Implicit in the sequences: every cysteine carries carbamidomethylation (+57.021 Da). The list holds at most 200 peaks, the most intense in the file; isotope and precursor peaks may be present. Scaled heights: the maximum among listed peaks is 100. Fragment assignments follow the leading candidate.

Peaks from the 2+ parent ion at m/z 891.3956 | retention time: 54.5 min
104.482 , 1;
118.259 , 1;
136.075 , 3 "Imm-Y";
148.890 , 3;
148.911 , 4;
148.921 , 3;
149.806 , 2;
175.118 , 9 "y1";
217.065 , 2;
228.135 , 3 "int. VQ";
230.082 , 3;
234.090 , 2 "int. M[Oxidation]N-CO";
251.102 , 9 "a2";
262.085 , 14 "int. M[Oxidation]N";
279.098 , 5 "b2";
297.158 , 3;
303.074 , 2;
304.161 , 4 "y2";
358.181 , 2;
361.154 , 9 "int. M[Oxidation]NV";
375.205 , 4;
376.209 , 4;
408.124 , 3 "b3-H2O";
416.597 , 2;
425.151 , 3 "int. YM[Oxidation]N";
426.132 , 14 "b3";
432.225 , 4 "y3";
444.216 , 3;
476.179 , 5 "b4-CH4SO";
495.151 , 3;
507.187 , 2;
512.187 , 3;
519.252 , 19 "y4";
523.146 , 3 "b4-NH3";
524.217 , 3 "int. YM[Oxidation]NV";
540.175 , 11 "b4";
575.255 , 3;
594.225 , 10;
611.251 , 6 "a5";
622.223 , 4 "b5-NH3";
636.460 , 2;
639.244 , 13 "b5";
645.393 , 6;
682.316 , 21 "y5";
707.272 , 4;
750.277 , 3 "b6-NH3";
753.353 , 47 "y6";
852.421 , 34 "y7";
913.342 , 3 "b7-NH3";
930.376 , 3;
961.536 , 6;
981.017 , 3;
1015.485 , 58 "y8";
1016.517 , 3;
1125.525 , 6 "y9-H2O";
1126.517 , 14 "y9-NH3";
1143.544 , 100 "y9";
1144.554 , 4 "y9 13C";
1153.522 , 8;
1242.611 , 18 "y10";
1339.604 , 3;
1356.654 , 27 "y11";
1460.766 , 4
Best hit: DYM[Oxidation]NVQYVAYSQER, probability 0.99
Modifications: oxidation on M3
Chemical formula: C77H112N20O27S
Monoisotopic mass: 1780.7726 Da
Intensity explained: 82%
Bonds covered: 12 of 13
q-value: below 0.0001
From protein: K Homology domain-containing protein (TGME49_241170, S8FAG1)
Position in protein: 619-632
Species: Toxoplasma gondii
Observed mass: 1780.777 Da

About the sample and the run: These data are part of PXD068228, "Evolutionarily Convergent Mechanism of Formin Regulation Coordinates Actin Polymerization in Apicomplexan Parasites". This one is from Toxoplasma gondii ME49. Recorded for this sample: strain: ME49; extract: in-gel tryptic digest. Proteins were subjected to digestion with trypsin. MS used: Orbitrap Eclipse.